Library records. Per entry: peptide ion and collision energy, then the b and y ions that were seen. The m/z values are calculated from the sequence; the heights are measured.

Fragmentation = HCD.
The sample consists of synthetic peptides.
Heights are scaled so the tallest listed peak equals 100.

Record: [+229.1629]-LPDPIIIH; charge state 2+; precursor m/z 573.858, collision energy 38
mz=156.077 int=100 <y1> | mz=269.161 int=29 <y2> | mz=343.254 int=37 <b1> | mz=382.245 int=6 <y3> | mz=440.307 int=2 <b2> | mz=555.334 int=88 <b3> | mz=592.382 int=5 <y5> | mz=652.387 int=26 <b4> |
mz=765.471 int=54 <b5> | mz=804.461 int=1 <y7> | mz=878.555 int=28 <b6> | mz=991.639 int=7 <b7>

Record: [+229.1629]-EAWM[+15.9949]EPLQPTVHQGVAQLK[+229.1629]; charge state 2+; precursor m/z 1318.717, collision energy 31
mz=359.213 int=9 <b1> | mz=376.276 int=14 <y1> | mz=430.250 int=11 <b2> | mz=489.360 int=10 <y2> | mz=616.329 int=15 <b3> | mz=688.456 int=21 <y4> | mz=763.365 int=8 <b4> | mz=844.545 int=31 <y6> |
mz=892.407 int=32 <b5> | mz=972.604 int=18 <y7> | mz=1074.541 int=15 <b17^2> | mz=1102.544 int=11 <b7> | mz=1109.663 int=45 <y8> | mz=1208.731 int=11 <y9> | mz=1230.603 int=53 <b8> | mz=1406.832 int=100 <y11> |
mz=1527.771 int=10 <b11> | mz=1745.027 int=33 <y14>

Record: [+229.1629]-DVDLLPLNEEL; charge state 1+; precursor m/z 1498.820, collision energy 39
mz=345.197 int=16 <b1> | mz=444.266 int=6 <b2> | mz=559.292 int=100 <b3> | mz=672.377 int=31 <b4> | mz=785.461 int=11 <b5> | mz=882.513 int=1 <b6>

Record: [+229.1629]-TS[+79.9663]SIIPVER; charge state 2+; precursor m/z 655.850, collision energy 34
mz=175.119 int=100 <y1> | mz=304.162 int=9 <y2> | mz=331.218 int=24 <b1> | mz=403.230 int=2 <y3> | mz=498.216 int=10 <b2> | mz=500.283 int=66 <y4> | mz=585.248 int=4 <b3> | mz=613.367 int=27 <y5> |
mz=698.332 int=19 <b4> | mz=726.451 int=10 <y6> | mz=811.416 int=35 <b5> | mz=813.483 int=42 <y7> | mz=1007.538 int=3 <b7>

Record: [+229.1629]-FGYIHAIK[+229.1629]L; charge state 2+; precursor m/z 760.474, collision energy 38
mz=377.239 int=36 <b1> | mz=405.774 int=9 <y5^2> | mz=424.237 int=10 <b5^2> | mz=434.260 int=39 <b2> | mz=459.755 int=9 <b6^2> | mz=489.360 int=75 <y2> | mz=572.358 int=5 <y8^2> | mz=597.323 int=100 <b3> |
mz=602.444 int=58 <y3> | mz=673.481 int=74 <y4> | mz=694.926 int=46 <b8^2> | mz=710.407 int=74 <b4> | mz=810.540 int=79 <y5> | mz=847.466 int=65 <b5> | mz=918.503 int=51 <b6> | mz=923.624 int=20 <y6> |
mz=1031.588 int=30 <b7> | mz=1086.687 int=5 <y7> | mz=1143.709 int=19 <y8>

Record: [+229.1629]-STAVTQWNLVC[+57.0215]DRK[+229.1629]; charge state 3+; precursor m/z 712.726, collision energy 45
mz=266.692 int=18 <y2^2> | mz=317.202 int=39 <b1> | mz=376.276 int=98 <y1> | mz=418.250 int=42 <b2> | mz=489.287 int=100 <b3> | mz=532.377 int=21 <y2> | mz=588.355 int=69 <b4> | mz=647.404 int=7 <y3> |
mz=689.403 int=39 <b5> | mz=807.434 int=7 <y4> | mz=817.462 int=38 <b6> | mz=906.503 int=10 <y5> | mz=1019.587 int=8 <y6> | mz=1133.630 int=7 <y7> | mz=1319.709 int=8 <y8> | mz=1447.768 int=7 <y9> |
mz=1548.815 int=7 <y10>

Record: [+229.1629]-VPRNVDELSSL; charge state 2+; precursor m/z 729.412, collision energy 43
mz=132.102 int=15 <y1> | mz=219.134 int=18 <y2> | mz=306.166 int=2 <y3> | mz=329.239 int=45 <b1> | mz=398.256 int=3 <b5^2> | mz=455.769 int=100 <b6^2> | mz=520.290 int=40 <b7^2> | mz=576.832 int=7 <b8^2> |
mz=582.393 int=2 <b3> | mz=620.348 int=5 <b9^2> | mz=663.864 int=2 <b10^2> | mz=696.435 int=1 <b4> | mz=795.504 int=1 <b5> | mz=910.531 int=17 <b6> | mz=1039.573 int=8 <b7> | mz=1129.585 int=8 <y10> |
mz=1152.657 int=1 <b8>